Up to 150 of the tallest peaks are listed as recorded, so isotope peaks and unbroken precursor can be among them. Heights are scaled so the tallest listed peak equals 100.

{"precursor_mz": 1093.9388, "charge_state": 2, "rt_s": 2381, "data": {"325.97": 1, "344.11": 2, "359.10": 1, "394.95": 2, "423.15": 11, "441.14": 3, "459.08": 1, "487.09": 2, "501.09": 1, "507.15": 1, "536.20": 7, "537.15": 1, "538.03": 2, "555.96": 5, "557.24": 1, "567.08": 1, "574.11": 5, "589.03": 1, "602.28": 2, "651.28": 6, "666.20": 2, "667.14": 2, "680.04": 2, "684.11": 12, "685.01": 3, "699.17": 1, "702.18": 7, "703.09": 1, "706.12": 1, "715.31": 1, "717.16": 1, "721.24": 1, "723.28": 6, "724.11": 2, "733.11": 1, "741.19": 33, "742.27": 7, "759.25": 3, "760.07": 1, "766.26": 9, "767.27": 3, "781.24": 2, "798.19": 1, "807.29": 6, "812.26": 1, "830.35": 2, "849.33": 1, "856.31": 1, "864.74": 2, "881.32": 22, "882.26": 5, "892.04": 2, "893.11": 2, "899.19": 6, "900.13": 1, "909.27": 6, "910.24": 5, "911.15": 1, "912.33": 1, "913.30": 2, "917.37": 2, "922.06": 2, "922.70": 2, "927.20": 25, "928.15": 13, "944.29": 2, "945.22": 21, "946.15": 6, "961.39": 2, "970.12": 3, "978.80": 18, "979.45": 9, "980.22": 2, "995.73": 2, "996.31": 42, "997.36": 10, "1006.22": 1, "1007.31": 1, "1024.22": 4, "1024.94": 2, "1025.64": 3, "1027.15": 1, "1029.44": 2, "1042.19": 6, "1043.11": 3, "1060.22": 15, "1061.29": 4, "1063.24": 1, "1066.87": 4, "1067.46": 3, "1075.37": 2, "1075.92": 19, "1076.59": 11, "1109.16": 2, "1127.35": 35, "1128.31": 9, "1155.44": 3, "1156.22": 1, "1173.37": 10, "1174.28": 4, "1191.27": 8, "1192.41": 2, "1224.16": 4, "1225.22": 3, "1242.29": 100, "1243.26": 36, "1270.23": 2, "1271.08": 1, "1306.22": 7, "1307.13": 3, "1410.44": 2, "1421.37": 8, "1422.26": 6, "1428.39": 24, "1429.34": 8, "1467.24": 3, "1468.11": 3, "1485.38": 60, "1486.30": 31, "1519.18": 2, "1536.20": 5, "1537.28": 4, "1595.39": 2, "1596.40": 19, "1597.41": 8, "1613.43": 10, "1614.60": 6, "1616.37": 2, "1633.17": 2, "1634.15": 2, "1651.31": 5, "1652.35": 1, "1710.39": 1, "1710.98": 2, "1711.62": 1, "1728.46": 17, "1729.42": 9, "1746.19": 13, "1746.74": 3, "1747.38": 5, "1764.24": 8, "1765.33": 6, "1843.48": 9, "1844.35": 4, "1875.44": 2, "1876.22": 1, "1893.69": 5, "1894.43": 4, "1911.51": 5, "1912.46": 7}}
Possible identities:
* ETLDDQGWDMDDDDLFEK	high
Chemical formula: C92H131N21O39S
Source protein: Ferredoxin (fdx, P00216)
Location: 10-27
Taxon: Halobacterium salinarum
Neutral mass: 2185.863 Da
Stretches of unproven order: E17-K18
Explained peaks: 423.15: y(3); 441.14: b(4)-H2O; 536.20: y(4); 537.15: y(4) iso1; 555.96: b(5)-H2O; 574.11: b(5); 651.28: y(5); 684.11: b(6)-H2O; 702.18: b(6); 703.09: b(6) iso1; 741.19: b(7)-H2O; 759.25: b(7); 760.07: b(7) iso1; 766.26: y(6); 767.27: y(6) iso1; 807.29: y(13)^2+; 864.74: y(14)^2+; 881.32: y(7); 882.26: y(7) iso1; 927.20: b(8)-H2O; 945.22: b(8); 946.15: b(8) iso1; 978.80: y(16)^2+; 996.31: y(8); 997.36: y(8) iso1; 1029.44: y(17)^2+; 1042.19: b(9)-H2O; 1060.22: b(9); 1061.29: b(9) iso1; 1127.35: y(9); 1128.31: y(9) iso1; 1173.37: b(10)-H2O; 1191.27: b(10); 1192.41: b(10) iso1; 1242.29: y(10); 1243.26: y(10) iso1; 1306.22: b(11); 1307.13: b(11) iso1; 1421.37: b(12); 1422.26: b(12) iso1; 1428.39: y(11); 1429.34: y(11) iso1; 1485.38: y(12); 1486.30: y(12) iso1; 1536.20: b(13); 1537.28: b(13) iso1; 1595.39: y(13)-H2O; 1596.40: y(13)-NH3; 1597.41: y(13)-NH3 iso1; 1613.43: y(13); 1614.60: y(13) iso1; 1651.31: b(14); 1652.35: b(14) iso1; 1728.46: y(14); 1729.42: y(14) iso1; 1843.48: y(15); 1844.35: y(15) iso1; 1893.69: b(16)-H2O; 1894.43: b(16)-NH3; 1911.51: b(16); 1912.46: b(16) iso1

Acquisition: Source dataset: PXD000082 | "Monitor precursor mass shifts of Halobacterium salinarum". Species in the dataset: Halobacterium salinarum and Homo sapiens. Experimental condition: strain: NRC-1; material: gas vesicle-depleted cell lysate; medium: complex Halobacterium medium with trace metals (CM+). The proteins underwent trypsin digestion. Spectra were recorded on LTQ Orbitrap using CID fragmentation. Fragments were measured at unit resolution, so match them within 0.5 m/z.